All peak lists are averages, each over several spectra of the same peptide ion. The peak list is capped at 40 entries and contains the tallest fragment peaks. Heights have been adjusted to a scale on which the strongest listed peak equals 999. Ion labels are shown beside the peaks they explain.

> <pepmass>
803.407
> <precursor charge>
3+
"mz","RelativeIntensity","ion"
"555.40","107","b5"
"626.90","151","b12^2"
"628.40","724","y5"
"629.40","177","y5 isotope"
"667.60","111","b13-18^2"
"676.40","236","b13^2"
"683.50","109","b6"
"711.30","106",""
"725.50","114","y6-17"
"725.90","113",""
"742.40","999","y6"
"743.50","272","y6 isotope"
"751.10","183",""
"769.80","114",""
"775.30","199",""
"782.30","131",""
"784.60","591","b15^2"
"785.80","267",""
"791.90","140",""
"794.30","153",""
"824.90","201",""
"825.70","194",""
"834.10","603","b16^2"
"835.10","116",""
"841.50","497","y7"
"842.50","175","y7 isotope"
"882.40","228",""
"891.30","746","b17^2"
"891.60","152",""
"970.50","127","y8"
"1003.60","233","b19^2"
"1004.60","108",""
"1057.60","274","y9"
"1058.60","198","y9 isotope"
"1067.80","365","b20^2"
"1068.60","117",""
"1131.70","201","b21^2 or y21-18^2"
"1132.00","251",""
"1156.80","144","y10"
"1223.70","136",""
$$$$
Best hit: KPAEEQPTSNAVVSEVNPQQQK (prob. 99%)
Chemical formula: C101H166N30O38; Theoretical neutral mass: 2407.1979 Da; Share of listed intensity explained: 71%; Bonds covered: 10 of 21; Source protein: Nucleoporin nup61 (nup61, Q9USL4); Organism: Schizosaccharomyces pombe; Stretches of unproven order: K1-E5, P7-V12, P18-Q19, Q21-K22

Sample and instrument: Material from Schizosaccharomyces pombe was analysed. Fragmentation = CID. MS2 resolution: low (0.5 m/z tolerance).